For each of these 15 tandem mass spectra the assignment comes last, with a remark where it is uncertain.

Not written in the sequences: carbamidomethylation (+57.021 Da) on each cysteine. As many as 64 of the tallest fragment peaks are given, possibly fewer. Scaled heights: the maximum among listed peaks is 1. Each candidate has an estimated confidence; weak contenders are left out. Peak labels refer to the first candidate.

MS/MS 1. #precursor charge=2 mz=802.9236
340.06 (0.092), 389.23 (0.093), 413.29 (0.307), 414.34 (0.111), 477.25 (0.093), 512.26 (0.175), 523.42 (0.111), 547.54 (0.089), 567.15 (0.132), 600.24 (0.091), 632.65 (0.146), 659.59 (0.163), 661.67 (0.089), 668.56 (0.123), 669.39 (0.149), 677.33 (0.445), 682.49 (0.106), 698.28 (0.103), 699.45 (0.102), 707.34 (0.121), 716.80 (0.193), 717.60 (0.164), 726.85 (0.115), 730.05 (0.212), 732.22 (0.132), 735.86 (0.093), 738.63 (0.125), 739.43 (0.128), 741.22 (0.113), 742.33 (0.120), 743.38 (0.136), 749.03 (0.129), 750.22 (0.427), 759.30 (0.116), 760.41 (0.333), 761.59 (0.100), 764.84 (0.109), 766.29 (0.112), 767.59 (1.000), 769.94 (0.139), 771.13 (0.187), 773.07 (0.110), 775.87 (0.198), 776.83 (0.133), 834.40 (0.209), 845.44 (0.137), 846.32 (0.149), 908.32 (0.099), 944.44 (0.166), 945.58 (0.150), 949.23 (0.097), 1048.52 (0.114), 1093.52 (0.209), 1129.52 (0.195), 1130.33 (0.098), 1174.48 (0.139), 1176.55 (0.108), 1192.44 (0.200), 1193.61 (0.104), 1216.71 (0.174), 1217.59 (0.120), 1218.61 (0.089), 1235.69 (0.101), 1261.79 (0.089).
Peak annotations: y4 413.29, y5 512.26, y7 698.28, y8 845.44, y9 944.44, y11 1129.52, y12 1216.71, y13²⁺ 677.33, b3 389.23, b7 760.41, b10 1093.52, b11 1192.44, b7-H2O 742.33, b7-NH3 743.38, y4 13C 414.34, b7 13C 761.59, y11 13C 1130.33, b11 13C 1193.61, y12 13C 1217.59
Assignment: K(+8.01)DHSGQVFSVVSNGK(+8.01) (99%)

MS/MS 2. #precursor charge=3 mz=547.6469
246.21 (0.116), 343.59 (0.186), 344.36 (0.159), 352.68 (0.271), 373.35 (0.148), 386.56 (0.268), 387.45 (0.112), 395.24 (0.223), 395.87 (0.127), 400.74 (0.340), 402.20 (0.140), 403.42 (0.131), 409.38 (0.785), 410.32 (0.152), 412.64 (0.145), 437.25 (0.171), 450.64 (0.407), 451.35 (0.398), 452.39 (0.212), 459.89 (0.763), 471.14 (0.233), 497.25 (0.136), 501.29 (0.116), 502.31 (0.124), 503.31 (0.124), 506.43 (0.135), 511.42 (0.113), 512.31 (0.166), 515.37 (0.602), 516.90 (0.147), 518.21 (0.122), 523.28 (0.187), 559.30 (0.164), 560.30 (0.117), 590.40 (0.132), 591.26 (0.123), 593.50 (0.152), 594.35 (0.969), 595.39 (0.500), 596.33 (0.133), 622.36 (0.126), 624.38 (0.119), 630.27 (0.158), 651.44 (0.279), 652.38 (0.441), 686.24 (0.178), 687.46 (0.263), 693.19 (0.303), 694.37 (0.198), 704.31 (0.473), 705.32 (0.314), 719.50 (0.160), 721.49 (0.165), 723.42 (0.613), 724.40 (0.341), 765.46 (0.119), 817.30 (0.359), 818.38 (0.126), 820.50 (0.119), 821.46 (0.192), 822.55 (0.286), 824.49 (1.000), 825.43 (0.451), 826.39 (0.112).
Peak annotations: y5 523.28, y6 594.35, y7 723.42, y8 824.49, y8²⁺ 412.64, b6 704.31, b6²⁺ 352.68, b7 817.30, b7²⁺ 409.38, b8²⁺ 459.89, b13²⁺ 687.46, b9-H2O²⁺ 515.37, y7 13C 724.40, b7 13C 818.38, y8 13C 825.43
Assignment: THHLSQITEAALALK(+8.01) (99%)

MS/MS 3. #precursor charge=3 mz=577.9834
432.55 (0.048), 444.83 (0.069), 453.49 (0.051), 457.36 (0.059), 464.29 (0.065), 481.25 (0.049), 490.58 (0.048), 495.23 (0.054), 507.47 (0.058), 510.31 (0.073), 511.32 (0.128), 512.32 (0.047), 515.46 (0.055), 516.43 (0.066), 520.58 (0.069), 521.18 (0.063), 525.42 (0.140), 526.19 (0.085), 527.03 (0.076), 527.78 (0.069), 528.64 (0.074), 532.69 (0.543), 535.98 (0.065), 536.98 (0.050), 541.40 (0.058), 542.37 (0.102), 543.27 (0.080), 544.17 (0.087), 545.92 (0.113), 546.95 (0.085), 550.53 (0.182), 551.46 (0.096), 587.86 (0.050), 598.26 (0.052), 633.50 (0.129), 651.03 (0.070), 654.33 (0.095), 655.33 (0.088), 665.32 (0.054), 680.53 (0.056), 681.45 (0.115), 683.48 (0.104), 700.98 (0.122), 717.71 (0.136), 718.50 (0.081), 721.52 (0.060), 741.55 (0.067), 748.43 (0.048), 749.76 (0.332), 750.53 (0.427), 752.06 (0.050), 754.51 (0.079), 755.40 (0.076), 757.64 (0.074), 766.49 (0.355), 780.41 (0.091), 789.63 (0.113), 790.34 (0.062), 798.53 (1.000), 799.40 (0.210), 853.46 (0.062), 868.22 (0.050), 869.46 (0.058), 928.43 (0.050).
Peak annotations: y6 780.41, y10²⁺ 633.50, y12²⁺ 749.76, y13²⁺ 798.53, y13³⁺ 532.69, b13²⁺ 789.63
Assignment: K(+8.01)PPK(+8.01)PQLM(+15.99)ANYYNK(+8.01) (99%)

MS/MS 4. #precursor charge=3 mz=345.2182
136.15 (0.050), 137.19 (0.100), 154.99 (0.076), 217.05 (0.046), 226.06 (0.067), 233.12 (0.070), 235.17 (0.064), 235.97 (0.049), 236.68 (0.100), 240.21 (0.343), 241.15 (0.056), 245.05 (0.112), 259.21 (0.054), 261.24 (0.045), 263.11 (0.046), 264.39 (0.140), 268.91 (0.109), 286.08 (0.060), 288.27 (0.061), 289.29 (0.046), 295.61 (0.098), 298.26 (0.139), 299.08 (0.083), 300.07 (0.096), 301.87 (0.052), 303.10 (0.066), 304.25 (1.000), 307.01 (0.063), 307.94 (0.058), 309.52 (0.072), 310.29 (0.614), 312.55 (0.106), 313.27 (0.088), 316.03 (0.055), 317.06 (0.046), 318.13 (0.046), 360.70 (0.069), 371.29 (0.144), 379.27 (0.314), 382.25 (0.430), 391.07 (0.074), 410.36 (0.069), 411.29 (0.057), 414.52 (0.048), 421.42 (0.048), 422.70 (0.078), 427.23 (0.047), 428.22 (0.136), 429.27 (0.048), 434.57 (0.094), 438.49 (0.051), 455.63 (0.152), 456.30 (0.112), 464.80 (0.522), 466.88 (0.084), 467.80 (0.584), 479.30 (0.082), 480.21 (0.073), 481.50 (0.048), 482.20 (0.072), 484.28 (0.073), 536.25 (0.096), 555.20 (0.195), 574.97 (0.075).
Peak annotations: y1 154.99, y2 226.06, y4 382.25, y5 479.30, y5²⁺ 240.21, y6 536.25, y6²⁺ 268.91, y9²⁺ 467.80, b5 555.20, immonium Y 136.15
Assignment: VK(+8.01)VYGPGVAK(+8.01) (99%)

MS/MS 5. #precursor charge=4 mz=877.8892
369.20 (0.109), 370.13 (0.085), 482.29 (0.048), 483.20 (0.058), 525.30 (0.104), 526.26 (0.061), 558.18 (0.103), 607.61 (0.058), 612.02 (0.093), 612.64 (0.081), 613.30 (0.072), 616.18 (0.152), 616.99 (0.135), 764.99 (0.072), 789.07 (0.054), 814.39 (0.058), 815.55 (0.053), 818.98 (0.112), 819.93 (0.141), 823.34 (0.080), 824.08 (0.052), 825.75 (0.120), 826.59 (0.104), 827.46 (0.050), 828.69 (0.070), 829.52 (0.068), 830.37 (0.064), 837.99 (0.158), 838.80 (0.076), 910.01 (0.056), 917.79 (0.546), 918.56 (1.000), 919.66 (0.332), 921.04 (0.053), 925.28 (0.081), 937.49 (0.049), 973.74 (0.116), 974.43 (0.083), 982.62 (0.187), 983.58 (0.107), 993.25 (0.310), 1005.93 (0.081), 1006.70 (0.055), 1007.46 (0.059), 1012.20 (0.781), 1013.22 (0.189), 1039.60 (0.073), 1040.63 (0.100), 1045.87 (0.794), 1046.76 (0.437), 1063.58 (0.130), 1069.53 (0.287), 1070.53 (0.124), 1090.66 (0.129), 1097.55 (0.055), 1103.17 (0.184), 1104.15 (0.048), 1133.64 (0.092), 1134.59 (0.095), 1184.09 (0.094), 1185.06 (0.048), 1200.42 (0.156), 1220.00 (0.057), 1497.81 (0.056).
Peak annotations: y4 525.30, y8 937.49, y16²⁺ 917.79, y17²⁺ 982.62, y20²⁺ 1133.64, y21²⁺ 1184.09, y28³⁺ 993.25, y29³⁺ 1012.20, y31³⁺ 1069.53, b18²⁺ 837.99, y7-NH3 823.34, b20-H2O²⁺ 921.04
Assignment: SDTATGGESAGHATSSQEPSGCSDQR(+10.01)PAEDLNIR(+10.01) (90%)

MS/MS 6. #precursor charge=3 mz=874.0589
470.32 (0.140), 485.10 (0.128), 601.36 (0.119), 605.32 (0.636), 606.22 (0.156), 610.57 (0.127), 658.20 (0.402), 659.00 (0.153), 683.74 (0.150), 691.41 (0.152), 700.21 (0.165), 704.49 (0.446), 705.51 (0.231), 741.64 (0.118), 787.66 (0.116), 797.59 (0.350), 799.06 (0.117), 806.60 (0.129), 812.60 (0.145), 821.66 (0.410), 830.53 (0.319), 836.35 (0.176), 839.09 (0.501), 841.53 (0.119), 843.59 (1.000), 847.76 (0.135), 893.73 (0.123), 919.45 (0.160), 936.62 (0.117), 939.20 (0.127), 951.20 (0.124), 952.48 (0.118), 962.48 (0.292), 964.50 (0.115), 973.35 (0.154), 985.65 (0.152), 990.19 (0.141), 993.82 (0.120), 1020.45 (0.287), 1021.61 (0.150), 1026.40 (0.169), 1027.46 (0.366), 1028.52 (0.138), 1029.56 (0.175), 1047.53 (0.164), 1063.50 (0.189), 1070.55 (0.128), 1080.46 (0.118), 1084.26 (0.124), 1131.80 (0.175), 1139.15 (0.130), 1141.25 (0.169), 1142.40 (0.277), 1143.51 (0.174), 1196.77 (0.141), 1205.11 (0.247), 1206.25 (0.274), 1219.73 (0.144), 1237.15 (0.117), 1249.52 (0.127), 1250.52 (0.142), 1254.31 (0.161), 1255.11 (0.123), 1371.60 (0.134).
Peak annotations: y4 605.32, y5 704.49, y7 1027.46, y8 1142.40, y10 1371.60, y12²⁺ 841.53, y17²⁺ 1141.25, y19²⁺ 1254.31, b8²⁺ 470.32, b10 1249.52, b13²⁺ 797.59, y4 13C 606.22, y5 13C 705.51, y7 13C 1028.52, y8 13C 1143.51
Assignment: LPEEEFGHFYTQDCYVFLCR(+10.01) (65%); another sequence or form (35%)

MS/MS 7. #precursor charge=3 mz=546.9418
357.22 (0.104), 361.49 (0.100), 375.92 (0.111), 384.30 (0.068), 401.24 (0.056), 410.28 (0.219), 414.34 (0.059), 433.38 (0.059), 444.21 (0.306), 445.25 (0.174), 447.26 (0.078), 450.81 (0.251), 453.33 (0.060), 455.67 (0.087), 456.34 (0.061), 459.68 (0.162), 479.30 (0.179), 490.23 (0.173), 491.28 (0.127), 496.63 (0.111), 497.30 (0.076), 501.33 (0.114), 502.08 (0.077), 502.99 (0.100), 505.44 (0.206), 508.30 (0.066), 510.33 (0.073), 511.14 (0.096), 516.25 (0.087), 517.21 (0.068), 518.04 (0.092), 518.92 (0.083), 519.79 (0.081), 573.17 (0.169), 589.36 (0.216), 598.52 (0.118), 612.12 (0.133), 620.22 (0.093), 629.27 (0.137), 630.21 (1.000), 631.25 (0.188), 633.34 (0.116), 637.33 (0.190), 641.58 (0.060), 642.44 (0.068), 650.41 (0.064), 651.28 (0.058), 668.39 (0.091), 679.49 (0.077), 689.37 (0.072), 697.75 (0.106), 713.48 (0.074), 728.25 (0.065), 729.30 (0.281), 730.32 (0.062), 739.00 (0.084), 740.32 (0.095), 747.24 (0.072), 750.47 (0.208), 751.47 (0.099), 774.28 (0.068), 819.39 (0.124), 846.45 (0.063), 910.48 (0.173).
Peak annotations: y3 357.22, y4 444.21, y5 573.17, y6 630.21, y7 729.30, b3 410.28, b5 637.33, b6 750.47, b6²⁺ 375.92, b7 910.48, b7²⁺ 455.67, b8²⁺ 505.44, b10²⁺ 598.52, y6 13C 631.25, y7 13C 730.32, b6 13C 751.47
Assignment: K(+8.01)LCLNICVGESGDR(+10.01) (99%)

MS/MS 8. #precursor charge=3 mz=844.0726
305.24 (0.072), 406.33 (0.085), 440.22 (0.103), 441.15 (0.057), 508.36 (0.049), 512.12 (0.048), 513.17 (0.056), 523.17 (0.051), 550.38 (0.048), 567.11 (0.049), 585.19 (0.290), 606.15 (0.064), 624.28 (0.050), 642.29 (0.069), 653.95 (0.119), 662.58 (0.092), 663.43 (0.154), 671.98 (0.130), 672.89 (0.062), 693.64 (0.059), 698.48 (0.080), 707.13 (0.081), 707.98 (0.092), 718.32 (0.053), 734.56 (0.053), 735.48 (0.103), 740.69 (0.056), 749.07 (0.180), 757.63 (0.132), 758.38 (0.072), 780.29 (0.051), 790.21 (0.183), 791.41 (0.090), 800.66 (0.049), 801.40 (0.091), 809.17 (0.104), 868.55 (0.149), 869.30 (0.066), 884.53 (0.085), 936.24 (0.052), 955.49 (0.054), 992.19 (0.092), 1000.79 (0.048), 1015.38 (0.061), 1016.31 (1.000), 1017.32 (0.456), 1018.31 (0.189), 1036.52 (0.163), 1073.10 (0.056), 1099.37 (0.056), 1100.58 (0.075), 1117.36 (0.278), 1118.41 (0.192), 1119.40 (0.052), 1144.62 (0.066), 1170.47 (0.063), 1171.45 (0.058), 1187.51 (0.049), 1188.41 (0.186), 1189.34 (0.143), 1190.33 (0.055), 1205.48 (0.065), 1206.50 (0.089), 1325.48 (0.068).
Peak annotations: y7 790.21, y9 1016.31, y10 1117.36, y11 1188.41, y12 1325.48, y16²⁺ 868.55, y19²⁺ 1036.52, y21²⁺ 1100.58, y23³⁺ 801.40, b12 1205.48, b13²⁺ 671.98, b14²⁺ 707.13, y10-H2O 1099.37, y11-H2O 1170.47, b6-H2O 512.12, b6-NH3 513.17, b12-H2O 1187.51, b15-H2O²⁺ 749.07, y9 13C 1017.32, y10 13C 1118.41, y11 13C 1189.34
Assignment: ENSGAAEK(+8.01)PVTIHATPEGTSEACR(+10.01) (90%)

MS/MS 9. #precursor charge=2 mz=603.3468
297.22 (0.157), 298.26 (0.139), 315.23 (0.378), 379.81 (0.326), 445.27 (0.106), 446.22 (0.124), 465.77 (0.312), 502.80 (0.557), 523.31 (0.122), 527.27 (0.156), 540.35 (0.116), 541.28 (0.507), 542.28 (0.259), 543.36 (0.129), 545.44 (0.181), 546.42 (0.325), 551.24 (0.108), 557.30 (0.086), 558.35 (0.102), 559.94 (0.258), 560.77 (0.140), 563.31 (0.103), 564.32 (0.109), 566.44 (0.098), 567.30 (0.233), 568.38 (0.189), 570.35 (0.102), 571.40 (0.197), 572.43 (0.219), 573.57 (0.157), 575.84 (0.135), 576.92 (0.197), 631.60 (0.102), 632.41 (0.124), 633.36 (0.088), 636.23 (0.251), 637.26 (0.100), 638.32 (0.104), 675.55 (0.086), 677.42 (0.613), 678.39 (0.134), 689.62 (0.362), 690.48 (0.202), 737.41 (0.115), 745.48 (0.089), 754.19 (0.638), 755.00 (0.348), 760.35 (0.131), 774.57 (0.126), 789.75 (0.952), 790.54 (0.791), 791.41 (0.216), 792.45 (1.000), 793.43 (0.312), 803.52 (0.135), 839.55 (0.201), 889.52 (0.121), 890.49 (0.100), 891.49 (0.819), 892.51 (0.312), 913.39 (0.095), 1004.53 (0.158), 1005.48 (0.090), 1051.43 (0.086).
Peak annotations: y3 297.22, y5 541.28, y6 677.42, y7 792.45, y8 891.49, y9 1004.53, y9²⁺ 502.80, y10²⁺ 546.42, b3 315.23, y6 13C 678.39, y7 13C 793.43, y8 13C 892.51, y9 13C 1005.48
Assignment: NSLVDK(+8.01)PFAAK(+8.01) (99%)

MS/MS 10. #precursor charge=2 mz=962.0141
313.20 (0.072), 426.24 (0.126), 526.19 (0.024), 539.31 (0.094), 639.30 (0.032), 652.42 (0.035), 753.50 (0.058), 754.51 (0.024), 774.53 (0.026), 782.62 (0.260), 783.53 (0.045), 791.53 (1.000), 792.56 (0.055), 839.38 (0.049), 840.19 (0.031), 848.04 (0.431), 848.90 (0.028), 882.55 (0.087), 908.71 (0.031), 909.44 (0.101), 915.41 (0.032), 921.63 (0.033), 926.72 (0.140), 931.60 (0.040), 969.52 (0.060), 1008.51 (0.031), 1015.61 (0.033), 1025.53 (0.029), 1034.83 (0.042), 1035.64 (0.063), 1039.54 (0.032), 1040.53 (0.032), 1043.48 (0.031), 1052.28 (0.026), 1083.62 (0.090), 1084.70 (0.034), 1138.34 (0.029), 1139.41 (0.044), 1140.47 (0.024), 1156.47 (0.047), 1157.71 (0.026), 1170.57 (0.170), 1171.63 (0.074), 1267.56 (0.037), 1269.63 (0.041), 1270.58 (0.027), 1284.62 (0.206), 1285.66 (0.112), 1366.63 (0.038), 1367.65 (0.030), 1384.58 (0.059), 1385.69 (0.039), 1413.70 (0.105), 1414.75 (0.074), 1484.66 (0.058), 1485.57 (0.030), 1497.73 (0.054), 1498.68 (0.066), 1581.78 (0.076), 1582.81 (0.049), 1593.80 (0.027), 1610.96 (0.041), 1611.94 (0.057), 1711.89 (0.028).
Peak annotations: y3 313.20, y4 426.24, y5 539.31, y6 652.42, y7 753.50, y8 882.55, y9 969.52, y10 1083.62, y11 1170.57, y12 1284.62, y13 1413.70, y14 1484.66, y15 1581.78, y15²⁺ 791.53, y16²⁺ 848.04, b6 639.30, b13 1384.58, b14 1497.73, b16 1711.89, y12-NH3 1267.56, y15-H2O²⁺ 782.62, b13-H2O 1366.63, b15-NH3 1593.80, y7 13C 754.51, y10 13C 1084.70, y11 13C 1171.63, y12 13C 1285.66, b13 13C 1385.69, y13 13C 1414.75, y14 13C 1485.57
Assignment: IDLPAENSNSETIIITGK(+8.01) (99%)

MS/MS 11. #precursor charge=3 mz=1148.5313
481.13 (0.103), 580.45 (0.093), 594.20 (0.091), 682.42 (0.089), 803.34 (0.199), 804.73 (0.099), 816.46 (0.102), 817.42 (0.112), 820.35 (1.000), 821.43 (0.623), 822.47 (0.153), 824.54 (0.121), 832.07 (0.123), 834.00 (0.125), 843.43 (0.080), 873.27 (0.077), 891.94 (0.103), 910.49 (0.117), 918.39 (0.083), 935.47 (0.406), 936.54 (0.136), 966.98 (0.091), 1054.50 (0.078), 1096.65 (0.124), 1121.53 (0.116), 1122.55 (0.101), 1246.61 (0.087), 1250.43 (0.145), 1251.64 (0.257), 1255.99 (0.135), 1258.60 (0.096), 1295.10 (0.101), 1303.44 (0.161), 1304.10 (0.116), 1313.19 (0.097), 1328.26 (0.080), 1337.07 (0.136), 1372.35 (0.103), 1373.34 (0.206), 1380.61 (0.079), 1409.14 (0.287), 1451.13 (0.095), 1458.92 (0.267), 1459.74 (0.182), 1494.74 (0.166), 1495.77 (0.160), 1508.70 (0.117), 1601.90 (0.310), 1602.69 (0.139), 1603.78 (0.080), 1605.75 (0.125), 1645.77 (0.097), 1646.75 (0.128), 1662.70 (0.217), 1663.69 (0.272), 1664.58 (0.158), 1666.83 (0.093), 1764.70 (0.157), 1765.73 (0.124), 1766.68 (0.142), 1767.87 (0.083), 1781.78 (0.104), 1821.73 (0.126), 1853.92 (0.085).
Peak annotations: y3 481.13, y6 820.35, y7 935.47, y9 1121.53, y10 1250.43, y12 1508.70, y13 1605.75, y14 1662.70, y14²⁺ 832.07, y17²⁺ 966.98, y24²⁺ 1337.07, y27²⁺ 1458.92, y30²⁺ 1601.90, b18 1781.78, y7-NH3 918.39, y24-H2O²⁺ 1328.26, b28-H2O²⁺ 1409.14, y6-NH3 or y13²⁺ 803.34, y6 13C 821.43, y7 13C 936.54, y9 13C 1122.55, y14 13C 1663.69
Assignment: QLSQATAAATNHTTDNGVGPEEESVDPNQYYK(+8.01) (90%)

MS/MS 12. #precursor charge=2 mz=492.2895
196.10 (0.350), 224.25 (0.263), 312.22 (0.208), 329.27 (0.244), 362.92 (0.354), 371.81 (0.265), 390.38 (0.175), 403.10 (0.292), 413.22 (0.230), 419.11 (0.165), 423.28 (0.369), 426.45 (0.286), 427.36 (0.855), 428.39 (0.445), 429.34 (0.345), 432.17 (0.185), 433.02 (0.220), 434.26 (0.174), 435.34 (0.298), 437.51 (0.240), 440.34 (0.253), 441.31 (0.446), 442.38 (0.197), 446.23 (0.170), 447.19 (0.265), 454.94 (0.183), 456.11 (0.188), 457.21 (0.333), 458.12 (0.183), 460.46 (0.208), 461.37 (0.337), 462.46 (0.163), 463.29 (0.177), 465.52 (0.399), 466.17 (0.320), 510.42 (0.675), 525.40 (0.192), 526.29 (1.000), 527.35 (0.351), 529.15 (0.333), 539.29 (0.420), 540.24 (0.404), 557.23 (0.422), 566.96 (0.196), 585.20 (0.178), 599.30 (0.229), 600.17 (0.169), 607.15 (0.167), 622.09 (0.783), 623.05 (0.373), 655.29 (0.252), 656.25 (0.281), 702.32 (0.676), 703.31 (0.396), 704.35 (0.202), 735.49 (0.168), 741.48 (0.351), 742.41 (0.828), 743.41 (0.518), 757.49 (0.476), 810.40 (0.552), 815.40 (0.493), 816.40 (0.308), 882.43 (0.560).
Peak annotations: y3 427.36, y4 526.29, y5 655.29, y6 742.41, y6²⁺ 371.81, b3 329.27, b5 557.23, b2-H2O 224.25, b3-NH3 312.22, y4 13C 527.35, y6 13C 743.41
Assignment: QLSEVYIK(+4.03) (99%)

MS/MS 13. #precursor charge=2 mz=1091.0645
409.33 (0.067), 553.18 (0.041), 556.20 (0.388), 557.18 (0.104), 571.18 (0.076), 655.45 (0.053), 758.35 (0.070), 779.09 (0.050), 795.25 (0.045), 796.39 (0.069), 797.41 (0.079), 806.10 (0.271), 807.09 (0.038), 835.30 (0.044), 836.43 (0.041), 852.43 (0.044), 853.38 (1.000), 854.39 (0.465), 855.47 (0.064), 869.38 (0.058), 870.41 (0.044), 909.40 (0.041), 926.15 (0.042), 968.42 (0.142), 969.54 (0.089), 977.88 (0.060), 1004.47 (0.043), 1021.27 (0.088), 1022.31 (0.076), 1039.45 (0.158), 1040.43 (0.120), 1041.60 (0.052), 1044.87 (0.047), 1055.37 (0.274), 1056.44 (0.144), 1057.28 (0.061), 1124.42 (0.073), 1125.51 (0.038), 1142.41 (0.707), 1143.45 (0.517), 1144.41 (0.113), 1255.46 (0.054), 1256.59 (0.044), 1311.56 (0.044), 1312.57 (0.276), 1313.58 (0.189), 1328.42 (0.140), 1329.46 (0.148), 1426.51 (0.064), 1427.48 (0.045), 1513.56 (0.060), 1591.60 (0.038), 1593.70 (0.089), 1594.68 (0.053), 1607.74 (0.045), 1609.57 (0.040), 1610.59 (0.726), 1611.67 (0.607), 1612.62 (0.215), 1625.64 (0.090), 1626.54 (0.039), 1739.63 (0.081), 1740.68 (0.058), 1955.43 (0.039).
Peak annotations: y4 556.20, y7 853.38, y8 968.42, y9 1055.37, y10 1142.41, y11 1255.46, y12 1312.57, y13 1426.51, y14 1513.56, y15 1610.59, y15²⁺ 806.10, y16 1739.63, y18²⁺ 977.88, b5 571.18, b8 869.38, b10 1039.45, b13 1328.42, b16 1625.64, y7-H2O 835.30, y10-H2O 1124.42, y15-NH3 1593.70, b5-H2O 553.18, b9-NH3 909.40, b10-H2O 1021.27, b13-NH3 1311.56, b16-H2O 1607.74, y4 13C 557.18, y7 13C 854.39, y8 13C 969.54, b10 13C 1040.43, y9 13C 1056.44, y10-H2O 13C 1125.51, y10 13C 1143.45, y11 13C 1256.59, y12 13C 1313.58, y13 13C 1427.48, y15-NH3 13C 1594.68, y15 13C 1611.67, b16 13C 1626.54, y16 13C 1740.68
Assignment: LLSQEPSNGISSDPTVFLDR(+6.02) (99%)

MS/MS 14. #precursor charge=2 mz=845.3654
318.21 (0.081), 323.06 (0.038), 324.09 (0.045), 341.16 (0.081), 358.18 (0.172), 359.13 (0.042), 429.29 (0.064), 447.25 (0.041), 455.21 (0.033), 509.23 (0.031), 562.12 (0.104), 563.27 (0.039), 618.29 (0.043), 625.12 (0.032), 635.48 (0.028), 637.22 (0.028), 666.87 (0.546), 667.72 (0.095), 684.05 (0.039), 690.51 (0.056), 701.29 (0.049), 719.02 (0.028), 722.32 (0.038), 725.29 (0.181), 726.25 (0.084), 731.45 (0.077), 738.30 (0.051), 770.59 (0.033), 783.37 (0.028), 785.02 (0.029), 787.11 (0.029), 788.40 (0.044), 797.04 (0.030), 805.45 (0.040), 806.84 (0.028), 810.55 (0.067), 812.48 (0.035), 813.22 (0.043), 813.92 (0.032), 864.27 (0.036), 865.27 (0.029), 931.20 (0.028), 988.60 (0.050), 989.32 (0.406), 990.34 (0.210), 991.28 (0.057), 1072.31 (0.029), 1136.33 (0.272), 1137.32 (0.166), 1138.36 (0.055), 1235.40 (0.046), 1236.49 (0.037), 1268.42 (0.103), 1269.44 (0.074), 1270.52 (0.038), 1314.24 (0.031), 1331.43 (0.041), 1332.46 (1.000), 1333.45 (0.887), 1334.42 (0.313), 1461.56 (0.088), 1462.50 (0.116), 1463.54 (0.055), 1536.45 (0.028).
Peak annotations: y2 318.21, y3 447.25, y4 562.12, y5 725.29, y7 989.32, y8 1136.33, y9 1235.40, y9²⁺ 618.29, y10 1332.46, y10²⁺ 666.87, y11 1461.56, y11²⁺ 731.45, y12²⁺ 788.40, b3 358.18, b4 455.21, b6 701.29, b7 864.27, y3-H2O 429.29, b3-NH3 341.16, b6-NH3 684.05, b3 13C 359.13, y4 13C 563.27, y5 13C 726.25, y7 13C 990.34, y8 13C 1137.32, y9 13C 1236.49, y10 13C 1333.45
Assignment: NNEPVM(+15.99)YTYDEYK(+8.01) (99%)

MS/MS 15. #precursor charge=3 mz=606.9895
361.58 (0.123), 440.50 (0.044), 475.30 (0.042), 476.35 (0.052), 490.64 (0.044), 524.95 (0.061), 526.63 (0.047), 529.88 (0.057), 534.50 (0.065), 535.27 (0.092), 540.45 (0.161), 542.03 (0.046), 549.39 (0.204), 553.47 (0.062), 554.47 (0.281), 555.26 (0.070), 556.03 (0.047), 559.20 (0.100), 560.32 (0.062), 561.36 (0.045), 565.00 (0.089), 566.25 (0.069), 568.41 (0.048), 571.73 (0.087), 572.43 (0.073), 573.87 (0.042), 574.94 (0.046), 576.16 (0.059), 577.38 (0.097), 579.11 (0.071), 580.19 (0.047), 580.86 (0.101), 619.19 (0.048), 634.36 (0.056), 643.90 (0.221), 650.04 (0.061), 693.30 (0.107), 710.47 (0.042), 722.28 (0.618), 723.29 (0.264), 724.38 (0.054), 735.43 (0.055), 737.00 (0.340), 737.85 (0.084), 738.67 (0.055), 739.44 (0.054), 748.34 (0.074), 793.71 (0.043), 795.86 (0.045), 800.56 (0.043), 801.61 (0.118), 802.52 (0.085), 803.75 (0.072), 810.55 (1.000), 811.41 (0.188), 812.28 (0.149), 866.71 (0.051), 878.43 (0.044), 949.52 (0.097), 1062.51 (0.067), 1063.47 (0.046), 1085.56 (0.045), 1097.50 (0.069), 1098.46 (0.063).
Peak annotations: y5 568.41, y7 722.28, y13²⁺ 643.90, y14²⁺ 693.30, y15²⁺ 737.00, y16²⁺ 810.55, b11 1097.50, b11²⁺ 549.39, y16-H2O²⁺ 801.61, b11-H2O²⁺ 540.45, y7 13C 723.29
Assignment: AQFSVAGVHTVPGSPQAR(+10.01) (90%)

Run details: Species sampled: Homo sapiens. Recorded for this sample: strain: RPE-1; material: cell lysate; extract: GFP nanotrap immunoprecipitation; silac channels: GFP (light), GFP-SNX3 (medium), GFP-SNX12 (heavy). Peptides were produced with trypsin as the protease. Spectra from LTQ Orbitrap Velos, fragmentation method CID. The fragment scans are low resolution (about ±0.5 m/z).